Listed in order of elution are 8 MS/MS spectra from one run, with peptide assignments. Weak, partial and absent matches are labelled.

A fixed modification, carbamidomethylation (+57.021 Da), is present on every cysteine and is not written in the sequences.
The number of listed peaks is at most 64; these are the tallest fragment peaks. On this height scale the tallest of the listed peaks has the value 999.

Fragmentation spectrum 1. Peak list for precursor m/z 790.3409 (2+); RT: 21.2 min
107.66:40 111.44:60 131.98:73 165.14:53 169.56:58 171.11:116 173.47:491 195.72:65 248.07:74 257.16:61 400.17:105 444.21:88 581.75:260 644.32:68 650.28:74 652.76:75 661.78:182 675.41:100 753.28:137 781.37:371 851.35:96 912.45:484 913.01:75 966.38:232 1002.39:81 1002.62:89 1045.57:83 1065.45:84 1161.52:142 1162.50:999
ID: no confident match

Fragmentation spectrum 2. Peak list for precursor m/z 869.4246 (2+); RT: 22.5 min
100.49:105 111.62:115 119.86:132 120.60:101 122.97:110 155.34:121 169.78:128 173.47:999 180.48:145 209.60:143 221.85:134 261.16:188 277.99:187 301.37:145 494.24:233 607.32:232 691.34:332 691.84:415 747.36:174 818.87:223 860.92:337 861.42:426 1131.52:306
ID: LNEHLEQDQEQLNK
Estimated confidence: very likely
Mods: none; Monoisotopic mass: 1736.8329 Da; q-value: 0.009; Source protein: Prefoldin subunit 4 (pfd4, B6JVV7)
Peak annotations:
- y2 +NK, 261.16
- y11²⁺, 691.34
- b4, 494.24
- b5 +L, 607.32
- precursor-NH3²⁺, 860.92
- y11²⁺ M+1, 691.84
- precursor-NH3²⁺ M+1, 861.42

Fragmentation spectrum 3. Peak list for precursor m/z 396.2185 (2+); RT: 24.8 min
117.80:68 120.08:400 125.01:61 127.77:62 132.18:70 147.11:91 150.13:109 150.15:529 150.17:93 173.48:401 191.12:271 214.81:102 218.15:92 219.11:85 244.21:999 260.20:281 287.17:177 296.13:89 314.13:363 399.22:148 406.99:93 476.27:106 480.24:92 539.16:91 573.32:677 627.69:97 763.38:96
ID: FAPTDIK
Estimated confidence: toss-up
Peak annotations:
- y1 +K, 147.11
- y2 +I, 260.20
- y4 +TD, 476.27
- y5 +P, 573.32
- y5²⁺, 287.17
- b2 +FA, 219.11
- a2, 191.12
- internal PTD, 314.13
- immonium F, 120.08

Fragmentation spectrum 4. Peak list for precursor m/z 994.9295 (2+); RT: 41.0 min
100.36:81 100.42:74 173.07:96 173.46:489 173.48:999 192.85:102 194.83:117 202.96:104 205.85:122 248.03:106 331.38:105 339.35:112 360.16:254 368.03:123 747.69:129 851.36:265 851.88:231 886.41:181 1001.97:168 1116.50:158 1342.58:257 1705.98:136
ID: TGEPFDPETEGVYDNYR
Estimated confidence: very likely
Mods: none; Monoisotopic mass: 1987.8436 Da; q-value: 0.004; Source protein: T-complex protein 1 subunit zeta (cct6, B6K2B0)
Peak annotations:
- y7, 886.41
- y9 +TE, 1116.50
- y11 +PE, 1342.58
- y14²⁺ +PFD, 851.36

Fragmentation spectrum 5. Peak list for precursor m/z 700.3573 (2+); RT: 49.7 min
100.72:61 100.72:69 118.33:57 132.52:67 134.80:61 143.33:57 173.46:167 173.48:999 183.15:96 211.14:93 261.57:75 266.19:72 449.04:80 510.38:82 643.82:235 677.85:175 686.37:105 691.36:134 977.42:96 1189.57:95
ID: no confident match

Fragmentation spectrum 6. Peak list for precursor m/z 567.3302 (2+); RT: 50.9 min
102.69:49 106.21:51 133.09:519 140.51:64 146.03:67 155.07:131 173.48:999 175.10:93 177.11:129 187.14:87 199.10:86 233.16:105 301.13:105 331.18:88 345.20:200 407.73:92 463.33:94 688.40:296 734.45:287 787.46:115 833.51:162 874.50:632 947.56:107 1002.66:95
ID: unassigned

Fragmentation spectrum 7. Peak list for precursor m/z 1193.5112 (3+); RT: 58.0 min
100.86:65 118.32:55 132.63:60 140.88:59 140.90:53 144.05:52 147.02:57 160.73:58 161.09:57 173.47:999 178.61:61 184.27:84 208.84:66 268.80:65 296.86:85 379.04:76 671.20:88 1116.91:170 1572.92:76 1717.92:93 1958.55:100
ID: no peptide assigned

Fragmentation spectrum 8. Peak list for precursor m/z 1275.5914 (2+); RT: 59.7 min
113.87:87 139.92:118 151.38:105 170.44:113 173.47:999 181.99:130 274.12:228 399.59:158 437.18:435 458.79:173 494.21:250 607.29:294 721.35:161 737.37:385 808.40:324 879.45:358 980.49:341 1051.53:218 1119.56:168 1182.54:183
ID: no confident match

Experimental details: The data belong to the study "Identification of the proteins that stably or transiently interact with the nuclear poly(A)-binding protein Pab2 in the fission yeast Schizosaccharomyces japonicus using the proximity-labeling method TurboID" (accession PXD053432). The sample material stems from Schizosaccharomyces japonicus. Cells lysed in RIPA buffer; biotinylated proteins captured on streptavidin beads, trypsin-digested, desalted on SOLAµ plates; label-free nanoLC-MS/MS (Easy-nLC 1200, 60-min C18 gradient) on Orbitrap Fusion; MaxQuant search. The digestion used trypsin. Spectra from Orbitrap Fusion, fragmentation method HCD.